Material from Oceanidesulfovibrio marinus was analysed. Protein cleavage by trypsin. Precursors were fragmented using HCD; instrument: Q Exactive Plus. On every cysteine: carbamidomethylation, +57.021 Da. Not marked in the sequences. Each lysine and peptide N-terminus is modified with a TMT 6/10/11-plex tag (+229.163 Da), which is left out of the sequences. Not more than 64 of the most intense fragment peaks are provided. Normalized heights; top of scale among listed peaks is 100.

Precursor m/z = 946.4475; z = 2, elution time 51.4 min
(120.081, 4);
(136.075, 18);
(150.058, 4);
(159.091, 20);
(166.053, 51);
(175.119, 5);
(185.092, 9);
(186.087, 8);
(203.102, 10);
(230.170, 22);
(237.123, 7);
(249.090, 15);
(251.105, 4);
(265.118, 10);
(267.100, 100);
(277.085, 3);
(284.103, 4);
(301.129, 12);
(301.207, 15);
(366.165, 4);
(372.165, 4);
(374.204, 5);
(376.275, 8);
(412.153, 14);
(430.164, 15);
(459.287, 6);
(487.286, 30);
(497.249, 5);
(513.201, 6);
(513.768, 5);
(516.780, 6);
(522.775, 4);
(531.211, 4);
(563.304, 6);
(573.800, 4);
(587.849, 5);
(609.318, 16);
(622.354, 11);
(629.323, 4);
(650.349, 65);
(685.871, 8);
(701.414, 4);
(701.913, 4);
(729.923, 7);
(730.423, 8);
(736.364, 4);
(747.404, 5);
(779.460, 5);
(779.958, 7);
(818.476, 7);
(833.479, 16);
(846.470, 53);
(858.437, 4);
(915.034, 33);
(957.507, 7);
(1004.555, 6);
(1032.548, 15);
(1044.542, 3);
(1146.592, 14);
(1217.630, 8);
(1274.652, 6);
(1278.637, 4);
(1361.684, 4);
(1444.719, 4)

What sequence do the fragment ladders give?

With a charge of 2+, the precursor at m/z 946.4475 amounts to 1890.880 Da as a neutral molecule.

y ladder as read from the C-terminus, with water plus a proton (19.018) as the base:
y1 166.053: +147.035 = M(+15.99)
y2 267.100: +101.047 = T
y3 430.164: +163.064 = Y
y4 531.211: +101.047 = T
Last y ion to whole peptide (MH+): 1360.68 = an unresolved gap

Reading the b ions from the N-terminus, with a proton (1.007) as the start:
b1 301.207: +300.200 = A with the terminal +229.16
b2 487.286: +186.079 = W
b3 650.349: +163.063 = Y
b4 747.404: +97.055 = P
b5 846.470: +99.066 = V
b6 1032.548: +186.078 = W
b7 1146.592: +114.044 = N
b8 1217.630: +71.038 = A
b9 1274.652: +57.022 = G
b10 1361.684: +87.032 = S

Record: peptide AWYPVWNAGSTYTM[+15.9949], matched; mass 1890.881 Da, calculated.

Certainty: 99%
Annotated peaks:
ion	m/z
y(1)	166.053
y(2)	267.100
y(3)	430.164
y(4)	531.211
b(1)	301.207
b(2)	487.286
b(3)	650.349
b(4)	747.404
b(5)	846.470
b(6)	1032.548
b(7)	1146.592
b(8)	1217.630
b(9)	1274.652
b(10)	1361.684
y(2)-CH4SO	203.102
y(2)-H2O	249.090
y(3)-CH4SO	366.165
y(3)-H2O	412.153
y(4)-H2O	513.201
b(11)-H2O	1444.719
a(2)	459.287
a(3)	622.354
a(5)	818.476
a(6)	1004.555
int. NA	186.087
int. TY-CO	237.123
int. TY	265.118
int. WN	301.129
int. WNA	372.165
int. PVWN	497.249
Imm-Y	136.075
Imm-W	159.091
whole tag	230.170